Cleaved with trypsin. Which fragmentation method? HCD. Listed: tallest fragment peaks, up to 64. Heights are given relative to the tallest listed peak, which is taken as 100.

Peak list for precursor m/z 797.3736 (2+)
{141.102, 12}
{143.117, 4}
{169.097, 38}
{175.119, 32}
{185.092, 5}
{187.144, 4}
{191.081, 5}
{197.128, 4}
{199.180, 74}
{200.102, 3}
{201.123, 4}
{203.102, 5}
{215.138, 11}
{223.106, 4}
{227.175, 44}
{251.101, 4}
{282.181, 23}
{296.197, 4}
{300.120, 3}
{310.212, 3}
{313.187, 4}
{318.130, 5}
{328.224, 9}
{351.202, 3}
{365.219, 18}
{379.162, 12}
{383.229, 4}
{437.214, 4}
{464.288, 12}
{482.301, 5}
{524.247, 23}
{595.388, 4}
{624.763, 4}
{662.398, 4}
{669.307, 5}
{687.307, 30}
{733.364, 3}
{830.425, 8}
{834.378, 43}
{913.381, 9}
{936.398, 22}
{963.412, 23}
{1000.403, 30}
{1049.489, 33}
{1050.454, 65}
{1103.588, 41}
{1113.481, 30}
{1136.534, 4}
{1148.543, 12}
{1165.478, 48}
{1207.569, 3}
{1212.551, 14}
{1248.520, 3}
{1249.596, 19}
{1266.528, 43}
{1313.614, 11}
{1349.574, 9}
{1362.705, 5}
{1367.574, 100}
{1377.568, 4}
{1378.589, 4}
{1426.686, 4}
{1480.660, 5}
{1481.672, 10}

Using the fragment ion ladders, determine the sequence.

With m/z 797.3736 and charge 2+, the precursor has a neutral mass of 1592.733 Da.

y ladder (C-terminus first), start = water + proton (19.018):
y1 175.119: +156.101 = R
y3 437.214: +262.095 = a gap (could be D + F, or M + M, in either order)
y4 524.247: +87.033 = S
y5 687.307: +163.060 = Y
y6 834.378: +147.071 = F
y7 963.412: +129.034 = E
y8 1050.454: +87.042 = S
y9 1165.478: +115.024 = D
y10 1266.528: +101.050 = T
y11 1367.574: +101.046 = T
y12 1480.660: +113.086 = L/I
End of the y ladder to MH+: 113.08 = L/I

b series, read from the N-terminus, beginning at a proton (1.007):
b2 227.175: +226.168 = tentatively L/I + L/I
b3 328.224: +101.049 = T

These singly charged ions give only part of the sequence: LLTTDSEFYS[gap 262.095]R. Each L may be isoleucine.

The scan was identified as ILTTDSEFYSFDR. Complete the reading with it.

FD accounts for the 262.095 gap (calc. 262.095).
Total: 1592.736 Da calculated, 1592.733 Da from the precursor.

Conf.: firm
Matched peaks: 175.119 y1, 437.214 y3, 524.247 y4, 687.307 y5, 834.378 y6, 963.412 y7, 1050.454 y8, 1165.478 y9, 1266.528 y10, 1367.574 y11, 1480.660 y12, 227.175 b2, 328.224 b3, 1248.520 y10-H2O, 624.763 y10-H2O^2, 1349.574 y11-H2O, 310.212 b3-H2O, 199.180 a2, 185.092 int. TT-H2O, 187.144 int. LT-CO, 197.128 int. LT-H2O, 203.102 int. TT, 215.138 int. LT, 223.106 int. YS-CO, 251.101 int. YS, 300.120 int. TTD-H2O, 318.130 int. TTD